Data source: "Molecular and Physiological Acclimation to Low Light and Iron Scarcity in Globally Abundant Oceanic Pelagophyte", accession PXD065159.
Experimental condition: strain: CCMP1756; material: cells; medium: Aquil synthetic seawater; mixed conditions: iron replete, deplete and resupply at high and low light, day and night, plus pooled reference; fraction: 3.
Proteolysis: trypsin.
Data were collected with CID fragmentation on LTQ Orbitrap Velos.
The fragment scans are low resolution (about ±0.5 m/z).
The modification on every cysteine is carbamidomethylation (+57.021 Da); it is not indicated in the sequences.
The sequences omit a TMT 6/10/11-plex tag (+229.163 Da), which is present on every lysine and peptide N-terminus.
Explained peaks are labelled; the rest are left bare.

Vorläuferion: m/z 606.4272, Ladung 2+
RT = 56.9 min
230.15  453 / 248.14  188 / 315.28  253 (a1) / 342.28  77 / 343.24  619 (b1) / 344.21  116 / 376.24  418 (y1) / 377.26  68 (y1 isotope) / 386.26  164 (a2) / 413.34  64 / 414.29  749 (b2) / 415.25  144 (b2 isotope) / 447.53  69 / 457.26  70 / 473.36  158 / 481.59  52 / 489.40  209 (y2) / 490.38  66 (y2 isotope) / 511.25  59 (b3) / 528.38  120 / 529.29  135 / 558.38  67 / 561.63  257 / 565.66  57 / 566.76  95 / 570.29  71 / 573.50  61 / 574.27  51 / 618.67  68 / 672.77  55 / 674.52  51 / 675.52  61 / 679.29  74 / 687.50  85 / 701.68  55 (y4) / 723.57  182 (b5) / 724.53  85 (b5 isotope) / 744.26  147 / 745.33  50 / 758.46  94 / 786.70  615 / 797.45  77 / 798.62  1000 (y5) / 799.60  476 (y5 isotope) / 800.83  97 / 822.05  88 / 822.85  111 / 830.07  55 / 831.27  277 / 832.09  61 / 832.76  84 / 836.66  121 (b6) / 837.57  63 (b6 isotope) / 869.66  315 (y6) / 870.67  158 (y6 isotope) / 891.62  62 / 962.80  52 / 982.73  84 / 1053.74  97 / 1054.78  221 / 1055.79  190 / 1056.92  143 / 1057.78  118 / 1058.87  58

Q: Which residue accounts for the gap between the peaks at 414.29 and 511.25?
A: gap=96.96; residue=proline (P); residue mass=97.05

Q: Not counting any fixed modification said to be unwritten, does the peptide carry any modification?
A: None to report.

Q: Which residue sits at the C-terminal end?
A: Residue: lysine (K).

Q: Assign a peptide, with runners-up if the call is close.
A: LAPVLLK
Probability correct: 0.90